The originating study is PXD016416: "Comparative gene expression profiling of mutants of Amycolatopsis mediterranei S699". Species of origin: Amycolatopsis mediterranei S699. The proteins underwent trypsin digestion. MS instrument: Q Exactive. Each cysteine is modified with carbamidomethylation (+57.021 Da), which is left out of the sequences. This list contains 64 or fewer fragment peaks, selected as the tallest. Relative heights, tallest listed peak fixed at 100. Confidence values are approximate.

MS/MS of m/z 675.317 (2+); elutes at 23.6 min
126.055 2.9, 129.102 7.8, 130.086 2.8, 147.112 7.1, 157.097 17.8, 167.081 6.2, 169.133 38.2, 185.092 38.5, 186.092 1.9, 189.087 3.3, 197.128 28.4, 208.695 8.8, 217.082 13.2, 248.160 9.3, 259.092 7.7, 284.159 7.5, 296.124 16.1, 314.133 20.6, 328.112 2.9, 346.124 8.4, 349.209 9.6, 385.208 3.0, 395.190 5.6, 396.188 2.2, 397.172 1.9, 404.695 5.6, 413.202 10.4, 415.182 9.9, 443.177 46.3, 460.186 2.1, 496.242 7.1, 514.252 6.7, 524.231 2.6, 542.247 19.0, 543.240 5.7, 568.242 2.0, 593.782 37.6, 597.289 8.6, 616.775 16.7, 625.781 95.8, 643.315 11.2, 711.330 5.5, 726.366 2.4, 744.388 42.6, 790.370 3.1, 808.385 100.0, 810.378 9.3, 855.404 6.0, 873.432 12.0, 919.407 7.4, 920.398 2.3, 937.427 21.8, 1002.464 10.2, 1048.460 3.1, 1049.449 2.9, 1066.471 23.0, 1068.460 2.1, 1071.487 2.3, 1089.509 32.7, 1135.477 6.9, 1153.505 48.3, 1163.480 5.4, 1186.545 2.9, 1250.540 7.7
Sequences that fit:
  VPSEEPNTM(+15.99)TTK (confidence 99%)
Mods: oxidation on M9 | Elemental formula: C55H92N14O23S | Theoretical neutral mass: 1348.6180 Da | Intensity explained: 89% | Bond coverage: 11 of 11 | From protein: YncI copper-binding domain-containing protein (RAM_00475, A0A9R0NQ68) | Protein's organism: Amycolatopsis mediterranei | Precursor neutral mass: 1348.619 Da
Peak annotations: y1-H2O (129.102) | y1-NH3 (130.086) | y1 (147.112) | int. PS-CO (157.097) | int. PS-H2O (167.081) | a2 (169.133) | int. PS (185.092) | int. SE-CO (189.087) | b2 (197.128) | int. SE (217.082) | y2 (248.160) | int. EE (259.092) | b3 (284.159) | int. PSE-H2O (296.124) | int. PSE (314.133) | int. SEE-H2O (328.112) | int. SEE (346.124) | y3 (349.209) | a4 (385.208) | b4-H2O (395.190) | y7++ (404.695) | b4 (413.202) | int. PSEE (443.177) | int. PNTM(+15.99) (460.186) | y4 (496.242) | a5 (514.252) | b5-H2O (524.231) | b5 (542.247) | y11-CH4SO++ (593.782) | y5 (597.289) | y11-H2O++ (616.775) | y11++ (625.781) | p-CH4SO++ (643.315) | y6 (711.330) | y7-CH4SO (744.388) | y7-H2O (790.370) | y7 (808.385) | y8-CH4SO (873.432) | y8-NH3 (920.398) | y8 (937.427) | y9-H2O (1048.460) | y9-NH3 (1049.449) | y9 (1066.471) | y10-CH4SO (1089.509) | y10 (1153.505)